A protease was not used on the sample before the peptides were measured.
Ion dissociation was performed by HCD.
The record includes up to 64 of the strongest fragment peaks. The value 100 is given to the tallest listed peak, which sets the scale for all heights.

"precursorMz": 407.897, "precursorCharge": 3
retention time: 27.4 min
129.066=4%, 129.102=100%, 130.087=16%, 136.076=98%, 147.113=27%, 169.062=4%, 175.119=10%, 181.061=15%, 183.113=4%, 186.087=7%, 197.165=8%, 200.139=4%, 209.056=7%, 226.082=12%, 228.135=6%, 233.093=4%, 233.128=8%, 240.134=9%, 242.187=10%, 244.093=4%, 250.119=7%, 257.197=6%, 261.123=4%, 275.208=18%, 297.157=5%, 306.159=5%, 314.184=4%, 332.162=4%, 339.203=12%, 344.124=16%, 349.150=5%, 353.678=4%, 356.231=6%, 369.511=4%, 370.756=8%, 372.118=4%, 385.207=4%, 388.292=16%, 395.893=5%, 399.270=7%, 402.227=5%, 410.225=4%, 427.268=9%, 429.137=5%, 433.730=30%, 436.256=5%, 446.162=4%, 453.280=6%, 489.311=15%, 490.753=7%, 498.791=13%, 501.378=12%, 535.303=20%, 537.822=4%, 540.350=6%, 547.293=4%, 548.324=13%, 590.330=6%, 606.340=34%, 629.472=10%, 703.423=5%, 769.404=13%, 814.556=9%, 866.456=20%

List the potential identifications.
KLNPYAKTMR
Certainty: almost certain
Other candidates: none

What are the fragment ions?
[(175.12, "y1+"), (306.16, "y2+"), (535.30, "y4+"), (606.34, "y5+"), (769.40, "y6+"), (385.21, "y6++"), (866.46, "y7+"), (433.73, "y7++"), (490.75, "y8++"), (547.29, "y9++"), (242.19, "b2+"), (356.23, "b3+"), (453.28, "b4+"), (339.20, "b3-NH3+"), (436.26, "b4-NH3+"), (402.23, "parent-NH3+++"), (332.16, "internal PYA"), (136.08, "immonium Y")]
Likely also present: ENYGQKIIKK, 3+, precursor 407.57. Ions: y1+ 147.11, b2+ 244.09, y2+ 275.21, y3+ 388.29, y4+ 501.38, y5+ 629.47, y7+ 814.56